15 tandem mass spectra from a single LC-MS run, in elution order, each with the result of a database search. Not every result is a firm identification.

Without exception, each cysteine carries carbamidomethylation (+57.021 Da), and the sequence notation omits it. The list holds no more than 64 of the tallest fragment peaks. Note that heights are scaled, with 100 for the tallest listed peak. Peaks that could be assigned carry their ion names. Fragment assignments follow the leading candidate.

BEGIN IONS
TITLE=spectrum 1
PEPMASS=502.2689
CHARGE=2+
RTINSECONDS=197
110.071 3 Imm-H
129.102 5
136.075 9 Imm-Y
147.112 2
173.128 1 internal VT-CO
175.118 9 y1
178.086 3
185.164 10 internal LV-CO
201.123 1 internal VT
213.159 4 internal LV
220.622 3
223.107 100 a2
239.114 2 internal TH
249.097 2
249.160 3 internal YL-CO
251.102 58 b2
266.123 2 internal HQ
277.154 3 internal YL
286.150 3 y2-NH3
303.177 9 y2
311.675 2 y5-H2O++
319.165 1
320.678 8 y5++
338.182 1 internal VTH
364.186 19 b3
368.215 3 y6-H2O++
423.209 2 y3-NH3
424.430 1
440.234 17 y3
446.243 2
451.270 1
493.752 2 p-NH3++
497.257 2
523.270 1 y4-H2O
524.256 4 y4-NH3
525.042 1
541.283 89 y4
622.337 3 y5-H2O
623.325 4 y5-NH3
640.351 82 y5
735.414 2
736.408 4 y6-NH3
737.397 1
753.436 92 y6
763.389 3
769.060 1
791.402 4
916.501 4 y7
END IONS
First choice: SYLVTHQR - almost certain, 99%
Precursor error: -1.4 ppm
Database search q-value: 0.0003
Measured neutral mass: 1002.523 Da

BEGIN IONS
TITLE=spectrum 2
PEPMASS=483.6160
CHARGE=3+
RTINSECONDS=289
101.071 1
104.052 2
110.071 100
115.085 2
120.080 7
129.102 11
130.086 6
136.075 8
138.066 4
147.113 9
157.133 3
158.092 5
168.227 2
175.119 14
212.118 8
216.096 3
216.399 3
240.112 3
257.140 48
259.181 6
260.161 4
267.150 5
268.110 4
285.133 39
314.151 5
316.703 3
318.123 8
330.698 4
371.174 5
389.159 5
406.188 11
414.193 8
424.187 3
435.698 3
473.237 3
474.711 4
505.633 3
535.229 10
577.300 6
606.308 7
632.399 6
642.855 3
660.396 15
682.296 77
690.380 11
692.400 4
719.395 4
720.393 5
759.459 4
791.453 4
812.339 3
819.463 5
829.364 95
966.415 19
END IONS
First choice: not identified
Measured neutral mass: 1447.826 Da

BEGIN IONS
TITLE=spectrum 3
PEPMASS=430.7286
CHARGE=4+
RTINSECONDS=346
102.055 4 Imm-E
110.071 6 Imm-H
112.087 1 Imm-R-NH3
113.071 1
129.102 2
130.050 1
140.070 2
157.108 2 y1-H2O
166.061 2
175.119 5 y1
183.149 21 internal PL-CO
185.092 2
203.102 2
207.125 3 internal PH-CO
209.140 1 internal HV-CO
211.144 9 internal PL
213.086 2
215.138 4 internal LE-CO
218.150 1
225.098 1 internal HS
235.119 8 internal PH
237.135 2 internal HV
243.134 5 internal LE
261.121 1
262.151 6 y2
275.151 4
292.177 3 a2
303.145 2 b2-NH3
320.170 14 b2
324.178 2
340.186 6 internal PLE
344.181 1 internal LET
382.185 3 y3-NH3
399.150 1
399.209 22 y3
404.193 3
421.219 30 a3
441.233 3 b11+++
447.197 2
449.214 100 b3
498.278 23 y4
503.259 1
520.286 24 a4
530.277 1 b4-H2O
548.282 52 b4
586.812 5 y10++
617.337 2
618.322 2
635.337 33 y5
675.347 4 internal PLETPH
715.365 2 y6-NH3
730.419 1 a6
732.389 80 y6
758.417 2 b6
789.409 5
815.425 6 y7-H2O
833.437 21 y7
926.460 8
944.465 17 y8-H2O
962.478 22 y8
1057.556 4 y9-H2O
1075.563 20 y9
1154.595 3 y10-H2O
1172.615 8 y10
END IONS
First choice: RYEVPLETPHVHSR - almost certain, 99%
Precursor error: +0.0 ppm
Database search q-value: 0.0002
Measured neutral mass: 1718.885 Da

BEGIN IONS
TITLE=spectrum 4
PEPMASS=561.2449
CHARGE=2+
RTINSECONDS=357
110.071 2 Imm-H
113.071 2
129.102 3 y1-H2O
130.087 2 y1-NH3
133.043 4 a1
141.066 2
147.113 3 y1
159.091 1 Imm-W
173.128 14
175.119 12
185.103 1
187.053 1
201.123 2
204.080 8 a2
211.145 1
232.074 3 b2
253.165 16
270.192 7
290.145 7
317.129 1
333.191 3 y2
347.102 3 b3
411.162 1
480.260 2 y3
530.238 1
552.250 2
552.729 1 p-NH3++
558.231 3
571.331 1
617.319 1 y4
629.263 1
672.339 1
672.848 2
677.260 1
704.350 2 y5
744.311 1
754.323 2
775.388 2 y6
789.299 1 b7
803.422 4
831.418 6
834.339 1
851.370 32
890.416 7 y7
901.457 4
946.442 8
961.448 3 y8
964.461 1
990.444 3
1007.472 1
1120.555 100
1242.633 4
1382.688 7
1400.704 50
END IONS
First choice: CADASHFWK - highly likely, 90%
Precursor error: -0.7 ppm
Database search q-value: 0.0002
Measured neutral mass: 1120.475 Da
Apparently also in the isolation window: LRPGFMEDR (2+, m/z 560.78): y1 175.119, b2 270.192, y2 290.145, b5 571.331, y6 754.323, b7 831.418, y7 851.370, b8 946.442, y8 1007.472

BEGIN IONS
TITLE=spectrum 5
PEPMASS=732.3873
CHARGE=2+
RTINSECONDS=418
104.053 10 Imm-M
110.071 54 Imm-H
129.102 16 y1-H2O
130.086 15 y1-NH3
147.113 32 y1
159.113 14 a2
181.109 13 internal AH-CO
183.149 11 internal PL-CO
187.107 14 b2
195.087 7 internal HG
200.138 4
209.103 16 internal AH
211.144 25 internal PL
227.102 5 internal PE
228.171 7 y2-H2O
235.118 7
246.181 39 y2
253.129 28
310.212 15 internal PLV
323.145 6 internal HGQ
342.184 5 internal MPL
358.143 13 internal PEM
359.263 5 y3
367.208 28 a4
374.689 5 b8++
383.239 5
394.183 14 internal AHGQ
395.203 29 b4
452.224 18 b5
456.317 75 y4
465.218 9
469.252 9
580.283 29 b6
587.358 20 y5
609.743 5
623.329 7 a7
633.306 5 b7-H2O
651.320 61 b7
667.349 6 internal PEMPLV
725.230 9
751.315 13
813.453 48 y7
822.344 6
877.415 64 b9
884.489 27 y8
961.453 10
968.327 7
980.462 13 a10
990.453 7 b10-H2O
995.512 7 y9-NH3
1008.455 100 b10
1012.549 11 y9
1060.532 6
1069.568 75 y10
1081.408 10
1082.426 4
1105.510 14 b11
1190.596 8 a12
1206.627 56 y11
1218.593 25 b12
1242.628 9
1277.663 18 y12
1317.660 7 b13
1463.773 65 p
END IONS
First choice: SVAHGQAPEMPLVK - almost certain, 99%
Precursor error: -0.1 ppm
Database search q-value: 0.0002
Measured neutral mass: 1462.760 Da

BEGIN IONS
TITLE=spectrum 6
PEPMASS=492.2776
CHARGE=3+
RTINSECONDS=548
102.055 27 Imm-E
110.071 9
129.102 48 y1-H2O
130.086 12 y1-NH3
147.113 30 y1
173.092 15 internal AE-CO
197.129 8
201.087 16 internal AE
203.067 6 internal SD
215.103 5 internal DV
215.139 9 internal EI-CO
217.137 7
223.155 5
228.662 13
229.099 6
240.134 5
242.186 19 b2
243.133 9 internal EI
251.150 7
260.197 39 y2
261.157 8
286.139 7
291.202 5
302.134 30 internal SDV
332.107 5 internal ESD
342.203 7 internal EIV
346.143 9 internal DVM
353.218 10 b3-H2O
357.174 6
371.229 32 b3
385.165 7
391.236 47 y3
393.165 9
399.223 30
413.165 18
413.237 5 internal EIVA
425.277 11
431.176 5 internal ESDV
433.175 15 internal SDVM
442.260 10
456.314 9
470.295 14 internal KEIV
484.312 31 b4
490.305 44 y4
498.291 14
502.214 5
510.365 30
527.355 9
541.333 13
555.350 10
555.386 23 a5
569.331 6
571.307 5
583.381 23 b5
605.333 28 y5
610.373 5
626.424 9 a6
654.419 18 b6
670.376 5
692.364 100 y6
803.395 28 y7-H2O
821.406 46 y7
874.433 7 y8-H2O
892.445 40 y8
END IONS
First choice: LKEIVAESDVMLK - almost certain, 99%
Precursor error: -0.2 ppm
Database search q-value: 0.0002
Measured neutral mass: 1473.811 Da

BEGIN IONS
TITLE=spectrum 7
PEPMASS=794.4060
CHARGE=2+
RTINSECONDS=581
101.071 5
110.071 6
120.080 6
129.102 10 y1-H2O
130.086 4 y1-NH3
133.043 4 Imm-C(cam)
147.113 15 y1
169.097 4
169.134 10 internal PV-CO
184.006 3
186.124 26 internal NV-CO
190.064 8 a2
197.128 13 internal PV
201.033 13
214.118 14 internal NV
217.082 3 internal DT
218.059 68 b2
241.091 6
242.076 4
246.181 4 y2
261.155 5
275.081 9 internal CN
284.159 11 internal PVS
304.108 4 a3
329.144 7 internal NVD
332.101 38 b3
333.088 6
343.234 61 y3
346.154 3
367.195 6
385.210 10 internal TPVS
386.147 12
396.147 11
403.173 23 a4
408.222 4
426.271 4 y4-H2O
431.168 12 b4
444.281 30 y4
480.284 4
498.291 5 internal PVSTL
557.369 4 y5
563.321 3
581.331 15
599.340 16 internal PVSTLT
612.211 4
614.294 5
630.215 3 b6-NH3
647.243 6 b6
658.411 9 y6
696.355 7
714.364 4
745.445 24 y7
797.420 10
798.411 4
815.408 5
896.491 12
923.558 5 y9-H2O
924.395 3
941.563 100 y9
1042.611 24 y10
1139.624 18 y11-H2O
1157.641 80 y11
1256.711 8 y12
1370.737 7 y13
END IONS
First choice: GCNVDTPVSTLTPVK - almost certain, 99%
Precursor error: +0.0 ppm
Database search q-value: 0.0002
Measured neutral mass: 1586.797 Da

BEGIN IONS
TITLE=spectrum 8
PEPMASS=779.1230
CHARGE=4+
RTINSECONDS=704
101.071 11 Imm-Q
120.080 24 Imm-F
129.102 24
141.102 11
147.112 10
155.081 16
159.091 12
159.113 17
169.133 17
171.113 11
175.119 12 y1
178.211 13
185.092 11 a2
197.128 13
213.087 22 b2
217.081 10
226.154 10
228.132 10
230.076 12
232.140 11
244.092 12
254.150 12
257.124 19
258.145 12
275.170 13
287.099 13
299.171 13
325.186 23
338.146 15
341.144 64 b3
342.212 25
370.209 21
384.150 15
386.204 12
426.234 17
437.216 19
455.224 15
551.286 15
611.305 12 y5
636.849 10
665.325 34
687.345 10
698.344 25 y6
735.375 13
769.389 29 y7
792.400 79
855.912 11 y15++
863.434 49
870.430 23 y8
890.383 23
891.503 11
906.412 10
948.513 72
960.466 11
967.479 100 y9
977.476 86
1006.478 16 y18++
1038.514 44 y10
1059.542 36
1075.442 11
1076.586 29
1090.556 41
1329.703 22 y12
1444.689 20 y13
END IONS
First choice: PDQISVSEFVAETHEDYKAPTASSFTTR - highly likely, 90%
Precursor error: +0.1 ppm
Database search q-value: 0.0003
Measured neutral mass: 3112.463 Da

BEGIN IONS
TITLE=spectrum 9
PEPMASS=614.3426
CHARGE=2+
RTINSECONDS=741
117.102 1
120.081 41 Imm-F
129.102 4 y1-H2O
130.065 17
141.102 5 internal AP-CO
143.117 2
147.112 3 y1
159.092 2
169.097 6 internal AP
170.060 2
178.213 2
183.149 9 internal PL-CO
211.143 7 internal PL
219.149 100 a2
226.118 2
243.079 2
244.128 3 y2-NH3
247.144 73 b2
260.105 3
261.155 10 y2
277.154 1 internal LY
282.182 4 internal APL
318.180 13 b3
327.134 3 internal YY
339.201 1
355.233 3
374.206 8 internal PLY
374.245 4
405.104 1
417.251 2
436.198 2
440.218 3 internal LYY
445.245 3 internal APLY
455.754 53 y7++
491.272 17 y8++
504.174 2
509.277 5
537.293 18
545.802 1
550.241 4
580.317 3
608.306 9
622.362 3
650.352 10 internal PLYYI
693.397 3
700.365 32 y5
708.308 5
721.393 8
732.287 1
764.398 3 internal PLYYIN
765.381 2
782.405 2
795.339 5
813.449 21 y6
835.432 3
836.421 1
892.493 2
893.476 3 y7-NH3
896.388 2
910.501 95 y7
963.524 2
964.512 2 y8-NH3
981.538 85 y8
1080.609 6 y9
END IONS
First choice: FVAPLYYINK - almost certain, 99%
Precursor error: +0.6 ppm
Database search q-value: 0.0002
Measured neutral mass: 1226.671 Da

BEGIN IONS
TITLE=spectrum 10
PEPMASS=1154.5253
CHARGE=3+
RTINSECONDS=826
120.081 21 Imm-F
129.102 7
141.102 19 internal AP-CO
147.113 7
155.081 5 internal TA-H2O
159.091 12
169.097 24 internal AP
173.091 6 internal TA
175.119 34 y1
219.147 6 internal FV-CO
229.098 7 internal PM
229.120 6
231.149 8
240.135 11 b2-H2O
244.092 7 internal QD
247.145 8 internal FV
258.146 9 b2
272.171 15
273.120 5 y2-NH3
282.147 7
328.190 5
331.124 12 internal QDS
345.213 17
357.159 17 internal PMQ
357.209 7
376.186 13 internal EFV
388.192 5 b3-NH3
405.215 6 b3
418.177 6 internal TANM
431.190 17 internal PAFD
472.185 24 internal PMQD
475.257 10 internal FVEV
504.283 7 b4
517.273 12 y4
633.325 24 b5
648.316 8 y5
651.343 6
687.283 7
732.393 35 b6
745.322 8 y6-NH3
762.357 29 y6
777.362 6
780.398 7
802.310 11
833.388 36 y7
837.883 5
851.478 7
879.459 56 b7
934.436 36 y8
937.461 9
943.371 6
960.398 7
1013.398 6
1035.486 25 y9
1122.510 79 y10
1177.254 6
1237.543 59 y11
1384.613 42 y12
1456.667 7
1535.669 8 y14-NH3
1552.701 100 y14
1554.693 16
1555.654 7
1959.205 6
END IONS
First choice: KEFVEVFPMQDSGADGTAPAFDSTTANMNLDR - almost certain, 99%
Precursor error: -0.3 ppm
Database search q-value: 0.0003
Measured neutral mass: 3460.554 Da

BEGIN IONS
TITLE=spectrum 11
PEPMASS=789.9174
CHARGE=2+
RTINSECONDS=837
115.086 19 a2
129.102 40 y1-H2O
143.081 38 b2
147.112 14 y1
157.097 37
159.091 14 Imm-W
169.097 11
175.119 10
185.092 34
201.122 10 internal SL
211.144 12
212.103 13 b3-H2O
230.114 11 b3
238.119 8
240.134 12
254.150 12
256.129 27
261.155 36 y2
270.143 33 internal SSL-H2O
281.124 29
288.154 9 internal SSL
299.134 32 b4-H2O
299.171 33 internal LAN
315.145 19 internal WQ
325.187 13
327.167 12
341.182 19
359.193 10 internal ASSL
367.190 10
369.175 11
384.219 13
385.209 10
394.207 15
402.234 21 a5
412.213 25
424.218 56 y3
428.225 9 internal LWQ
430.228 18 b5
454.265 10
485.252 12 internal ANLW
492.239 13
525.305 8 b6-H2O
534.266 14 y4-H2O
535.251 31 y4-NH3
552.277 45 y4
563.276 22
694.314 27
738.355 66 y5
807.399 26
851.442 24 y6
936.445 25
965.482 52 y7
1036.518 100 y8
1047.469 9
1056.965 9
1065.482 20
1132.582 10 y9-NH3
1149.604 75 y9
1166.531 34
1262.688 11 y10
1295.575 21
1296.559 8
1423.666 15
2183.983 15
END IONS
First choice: AASSLLANLWQYNK - almost certain, 99%
Precursor error: +0.0 ppm
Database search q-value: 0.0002
Measured neutral mass: 1577.820 Da

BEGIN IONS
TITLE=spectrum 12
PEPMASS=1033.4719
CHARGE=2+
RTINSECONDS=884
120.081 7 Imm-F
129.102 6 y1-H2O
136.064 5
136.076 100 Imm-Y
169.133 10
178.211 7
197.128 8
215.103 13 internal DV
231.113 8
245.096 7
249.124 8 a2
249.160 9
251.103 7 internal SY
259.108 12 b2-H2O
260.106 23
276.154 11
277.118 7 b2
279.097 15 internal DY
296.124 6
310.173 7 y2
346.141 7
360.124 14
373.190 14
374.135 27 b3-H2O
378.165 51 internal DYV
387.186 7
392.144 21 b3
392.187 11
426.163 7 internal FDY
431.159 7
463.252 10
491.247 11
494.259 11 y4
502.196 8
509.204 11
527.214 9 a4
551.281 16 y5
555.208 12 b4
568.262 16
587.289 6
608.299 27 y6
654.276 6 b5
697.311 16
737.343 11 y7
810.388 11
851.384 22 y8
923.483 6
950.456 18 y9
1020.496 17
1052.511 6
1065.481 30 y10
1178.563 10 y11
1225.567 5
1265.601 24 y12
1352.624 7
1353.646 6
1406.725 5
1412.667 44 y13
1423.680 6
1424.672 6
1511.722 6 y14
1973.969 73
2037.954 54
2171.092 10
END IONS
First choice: EFDYVFSIDVNEGGPSYK - almost certain, 99%
Precursor error: -1.2 ppm
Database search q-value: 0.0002
Measured neutral mass: 2064.929 Da

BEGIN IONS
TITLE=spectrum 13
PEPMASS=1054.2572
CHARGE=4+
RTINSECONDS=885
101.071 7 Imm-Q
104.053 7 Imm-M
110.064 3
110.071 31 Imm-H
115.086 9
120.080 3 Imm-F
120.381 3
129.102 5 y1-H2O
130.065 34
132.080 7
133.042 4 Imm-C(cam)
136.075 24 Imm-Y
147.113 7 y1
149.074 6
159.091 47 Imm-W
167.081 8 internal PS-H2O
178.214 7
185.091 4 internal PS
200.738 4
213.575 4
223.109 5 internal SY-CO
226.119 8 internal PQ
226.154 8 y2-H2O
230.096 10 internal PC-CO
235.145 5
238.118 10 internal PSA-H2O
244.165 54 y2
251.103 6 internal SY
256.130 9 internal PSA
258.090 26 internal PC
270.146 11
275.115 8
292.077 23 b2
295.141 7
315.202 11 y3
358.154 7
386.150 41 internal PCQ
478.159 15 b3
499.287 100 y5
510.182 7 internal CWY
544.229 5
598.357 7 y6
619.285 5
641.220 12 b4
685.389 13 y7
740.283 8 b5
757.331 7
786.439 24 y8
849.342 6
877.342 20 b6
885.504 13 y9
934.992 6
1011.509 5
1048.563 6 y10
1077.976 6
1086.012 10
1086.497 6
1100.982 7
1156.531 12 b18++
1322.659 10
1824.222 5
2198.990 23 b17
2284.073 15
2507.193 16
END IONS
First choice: MCWYVHPQVLQSFQQEHLPVPCQWSYVTSVPSAPK - highly likely, 90%
Precursor error: -0.4 ppm
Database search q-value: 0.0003
Measured neutral mass: 4213.000 Da

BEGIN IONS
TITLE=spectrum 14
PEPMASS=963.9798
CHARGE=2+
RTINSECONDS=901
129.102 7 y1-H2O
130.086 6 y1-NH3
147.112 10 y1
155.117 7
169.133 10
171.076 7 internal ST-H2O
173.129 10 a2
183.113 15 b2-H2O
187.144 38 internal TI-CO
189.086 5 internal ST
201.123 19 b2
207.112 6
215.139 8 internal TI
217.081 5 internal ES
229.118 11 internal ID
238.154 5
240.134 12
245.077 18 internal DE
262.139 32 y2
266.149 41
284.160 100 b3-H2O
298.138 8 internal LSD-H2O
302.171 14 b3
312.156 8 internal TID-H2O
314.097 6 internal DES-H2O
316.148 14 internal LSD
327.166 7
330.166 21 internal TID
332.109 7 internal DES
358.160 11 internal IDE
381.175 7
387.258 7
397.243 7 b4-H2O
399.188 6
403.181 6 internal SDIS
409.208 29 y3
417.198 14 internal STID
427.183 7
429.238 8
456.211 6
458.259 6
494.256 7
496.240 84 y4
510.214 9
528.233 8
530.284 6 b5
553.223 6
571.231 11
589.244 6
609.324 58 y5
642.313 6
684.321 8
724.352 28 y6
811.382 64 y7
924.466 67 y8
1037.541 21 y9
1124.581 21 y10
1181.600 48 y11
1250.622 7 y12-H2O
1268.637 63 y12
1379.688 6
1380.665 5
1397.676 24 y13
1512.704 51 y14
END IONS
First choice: LSTIDESGSILSDISFDK - almost certain, 99%
Precursor error: -1.0 ppm
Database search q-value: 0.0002
Measured neutral mass: 1925.945 Da

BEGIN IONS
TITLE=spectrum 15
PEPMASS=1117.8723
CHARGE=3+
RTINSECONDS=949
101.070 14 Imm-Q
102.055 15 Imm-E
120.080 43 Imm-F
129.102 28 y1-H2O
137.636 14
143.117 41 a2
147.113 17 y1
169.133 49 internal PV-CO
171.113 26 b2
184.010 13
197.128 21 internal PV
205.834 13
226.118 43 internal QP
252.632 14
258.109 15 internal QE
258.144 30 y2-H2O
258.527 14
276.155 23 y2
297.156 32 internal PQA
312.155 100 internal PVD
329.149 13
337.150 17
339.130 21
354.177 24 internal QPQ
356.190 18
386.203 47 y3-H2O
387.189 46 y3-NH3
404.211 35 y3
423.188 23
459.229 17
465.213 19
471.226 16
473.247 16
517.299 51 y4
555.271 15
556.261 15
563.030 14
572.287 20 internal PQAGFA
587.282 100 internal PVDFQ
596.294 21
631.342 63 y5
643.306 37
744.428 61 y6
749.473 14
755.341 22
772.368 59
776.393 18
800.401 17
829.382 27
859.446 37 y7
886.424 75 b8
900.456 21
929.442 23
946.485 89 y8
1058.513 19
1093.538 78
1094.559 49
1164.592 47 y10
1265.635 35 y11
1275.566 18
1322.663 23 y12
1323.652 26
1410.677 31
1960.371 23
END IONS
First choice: GLEPVDFQPQAGFAAEGVESGTAFSDINLQEK - highly likely, 90%
Precursor error: +0.2 ppm
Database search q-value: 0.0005
Measured neutral mass: 3350.595 Da

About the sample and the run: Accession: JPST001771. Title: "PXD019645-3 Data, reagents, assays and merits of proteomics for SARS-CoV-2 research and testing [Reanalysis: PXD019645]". Recorded for this sample: material: cells. The digesting enzyme was trypsin. Instrument | Orbitrap Fusion Lumos.